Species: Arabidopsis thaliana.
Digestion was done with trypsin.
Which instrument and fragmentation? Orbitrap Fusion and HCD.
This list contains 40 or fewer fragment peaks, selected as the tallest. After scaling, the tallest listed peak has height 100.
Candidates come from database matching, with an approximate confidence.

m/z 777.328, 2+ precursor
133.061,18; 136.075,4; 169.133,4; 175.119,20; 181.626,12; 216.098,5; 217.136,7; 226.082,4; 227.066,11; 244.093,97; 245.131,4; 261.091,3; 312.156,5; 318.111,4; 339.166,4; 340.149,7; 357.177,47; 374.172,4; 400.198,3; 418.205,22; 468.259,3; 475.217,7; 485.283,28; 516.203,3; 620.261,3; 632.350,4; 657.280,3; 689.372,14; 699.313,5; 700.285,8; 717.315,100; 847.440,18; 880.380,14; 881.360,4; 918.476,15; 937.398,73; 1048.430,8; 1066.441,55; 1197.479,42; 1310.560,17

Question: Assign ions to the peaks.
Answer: {"175.12": "y1 +R", "418.21": "y3 +QD", "620.26": "y5 +SD", "717.32": "y6 +P", "880.38": "y7 +Y", "937.40": "y8 +G", "1066.44": "y9 +E", "1197.48": "y10 +M", "1310.56": "y11 +L", "244.09": "b2 +DQ", "357.18": "b3 +L", "400.20": "y3-H2O", "516.20": "y4-NH3", "700.29": "y6-NH3", "1048.43": "y9-H2O", "226.08": "b2-H2O", "227.07": "b2-NH3", "339.17": "b3-H2O", "340.15": "b3-NH3", "216.10": "a2", "217.14": "internal LM-CO", "245.13": "internal LM", "261.09": "internal ME", "318.11": "internal MEG", "374.17": "internal LME", "136.08": "imm Y"}

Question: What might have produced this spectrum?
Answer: DQLMEGYPSDQDR 0.99

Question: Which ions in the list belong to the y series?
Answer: y1, y3, y5, y6, y7, y8, y9, y10 and y11.